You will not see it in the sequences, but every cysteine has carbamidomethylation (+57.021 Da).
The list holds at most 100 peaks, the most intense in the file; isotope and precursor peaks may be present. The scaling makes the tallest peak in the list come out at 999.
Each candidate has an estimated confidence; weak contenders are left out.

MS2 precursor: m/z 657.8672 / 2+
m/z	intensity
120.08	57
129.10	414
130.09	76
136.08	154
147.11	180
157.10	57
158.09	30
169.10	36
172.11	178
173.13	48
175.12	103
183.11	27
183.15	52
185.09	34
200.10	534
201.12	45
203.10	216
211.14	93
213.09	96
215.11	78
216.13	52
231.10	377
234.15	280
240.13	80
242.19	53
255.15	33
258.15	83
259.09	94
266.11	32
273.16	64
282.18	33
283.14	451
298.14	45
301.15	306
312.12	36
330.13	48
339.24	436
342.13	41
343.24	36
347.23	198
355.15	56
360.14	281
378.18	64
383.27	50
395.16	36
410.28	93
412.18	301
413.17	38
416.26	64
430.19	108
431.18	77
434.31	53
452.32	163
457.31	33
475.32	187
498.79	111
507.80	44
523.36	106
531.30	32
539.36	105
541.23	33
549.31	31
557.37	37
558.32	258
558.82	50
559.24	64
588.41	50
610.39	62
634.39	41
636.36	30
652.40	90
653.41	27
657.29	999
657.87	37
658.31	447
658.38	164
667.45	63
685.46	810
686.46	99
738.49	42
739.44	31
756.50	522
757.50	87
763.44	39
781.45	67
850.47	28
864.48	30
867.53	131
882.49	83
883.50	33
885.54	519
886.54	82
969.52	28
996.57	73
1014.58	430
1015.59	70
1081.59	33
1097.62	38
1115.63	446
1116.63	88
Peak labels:
y1 +K: 147.11
y2 +S: 234.15
y3 +L: 347.23
y4 +K: 475.32
y5 +L: 588.41
y6 +P: 685.46
y6++: 343.24
y7 +A: 756.50
y8 +E: 885.54
y9 +E: 1014.58
y9++: 507.80
y10 +T: 1115.63
y10++: 558.32
b2 +(+43.01)-GV: 200.10
b3 +T: 301.15
b4 +E: 430.19
b5 +E: 559.24
b10: 1081.59
y1-H2O: 129.10
y1-NH3: 130.09
y2-H2O: 216.13
y4-H2O: 457.31
y6-H2O: 667.45
y7-H2O: 738.49
y8-H2O: 867.53
y9-H2O: 996.57
y9-H2O++: 498.79
y10-H2O: 1097.62
y10-H2O++: 549.31
b3-H2O: 283.14
b4-H2O: 412.18
b5-H2O: 541.23
a2: 172.11
a3: 273.16
precursor++: 657.87
internal AP: 169.10
internal VT-CO: 173.13
internal VT-H2O: 183.11
internal PL-CO: 183.15
internal VT: 201.12
internal TE-CO: 203.10
internal PL: 211.14
internal TE-H2O: 213.09
internal TE: 231.10
internal LK: 242.19
internal EE: 259.09
internal APL: 282.18
internal EAP: 298.14
internal EEA-H2O: 312.12
internal EEA: 330.13
internal PLK: 339.24
internal TEE-H2O: 342.13
internal TEE: 360.14
internal APLK: 410.28
internal TEEA: 431.18
internal PLKL: 452.32
internal PLKLS: 539.36
y10++ 13C: 558.82
y6 13C: 686.46
y7 13C: 757.50
y8 13C: 886.54
y9 13C: 1015.59
y10 13C: 1116.63
Hits:
- (+43.01)-GVTEEAPLKLSK, secure, 99%
Elemental formula: C57H99N15O20
Monoisotopic mass: 1313.7191 Da
Precursor error: +0.6 ppm
Share of listed intensity explained: 74%
Source protein: Alpha-1-antitrypsin (SERPINA1, P01009)

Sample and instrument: In terms of species, the sample is from Homo sapiens. Experimental condition: clinical group: histologically normal; time: fetal; material: gut; extract: basic reversed-phase peptide fractionation; method: basic reversed-phase fractionation, LTQ Orbitrap Elite; fraction: 01. How were the ions fragmented? By HCD.